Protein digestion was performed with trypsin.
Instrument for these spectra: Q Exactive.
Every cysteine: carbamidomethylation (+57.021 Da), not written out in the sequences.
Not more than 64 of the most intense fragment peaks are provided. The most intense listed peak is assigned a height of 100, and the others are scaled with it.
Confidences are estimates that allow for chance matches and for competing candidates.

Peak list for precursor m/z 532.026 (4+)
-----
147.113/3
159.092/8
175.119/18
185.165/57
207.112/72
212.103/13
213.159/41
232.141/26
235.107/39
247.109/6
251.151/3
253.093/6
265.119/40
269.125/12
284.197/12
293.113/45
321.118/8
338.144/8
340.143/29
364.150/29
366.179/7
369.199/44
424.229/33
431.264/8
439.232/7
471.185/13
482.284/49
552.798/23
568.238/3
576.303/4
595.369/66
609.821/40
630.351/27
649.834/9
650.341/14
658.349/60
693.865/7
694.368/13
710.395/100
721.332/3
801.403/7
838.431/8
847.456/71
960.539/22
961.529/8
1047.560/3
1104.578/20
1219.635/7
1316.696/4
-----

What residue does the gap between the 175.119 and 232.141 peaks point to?
The gap equals 57.022 and corresponds to glycine (G), which has a residue mass of 57.021.

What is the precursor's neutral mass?
With 1.00728 as the proton mass, (m/z − 1.00728) × 4 = 2124.075 Da.

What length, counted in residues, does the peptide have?
Peptide length = 19 residues.

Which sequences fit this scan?
VLAYEYAPNGSLHDILHGR (prob. 0.99)

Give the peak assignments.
[(710.40, "y(6)"), (207.11, "internal-AY-CO"), (847.46, "y(7)"), (595.37, "y(5)"), (658.35, "y(12)^2+"), (185.17, "a(2)"), (482.28, "y(4)"), (293.11, "internal-YE"), (369.20, "y(3)"), (213.16, "b(2)"), (609.82, "y(11)^2+"), (265.12, "internal-YE-CO"), (235.11, "internal-AY"), (424.23, "y(7)^2+"), (364.15, "internal-AYE"), (232.14, "y(2)"), (552.80, "y(10)^2+"), (960.54, "y(8)"), (175.12, "y(1)"), (650.34, "y(12)-NH3^2+ 13C"), (212.10, "internal-PN"), (269.13, "internal-PNG"), (284.20, "b(3)"), (649.83, "y(12)-NH3^2+"), (439.23, "y(12)^3+"), (693.87, "y(13)^2+"), (366.18, "internal-LHD"), (253.09, "internal-HD"), (576.30, "b(5)"), (1047.56, "y(9)"), (251.15, "internal-LH")]

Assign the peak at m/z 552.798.
Assignment for m/z 552.798: y(10)^2+, i.e. the last 10 residues (GSLHDILHGR), charge 2+.

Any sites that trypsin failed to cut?
There are none.

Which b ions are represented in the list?
b2, b3 and b5.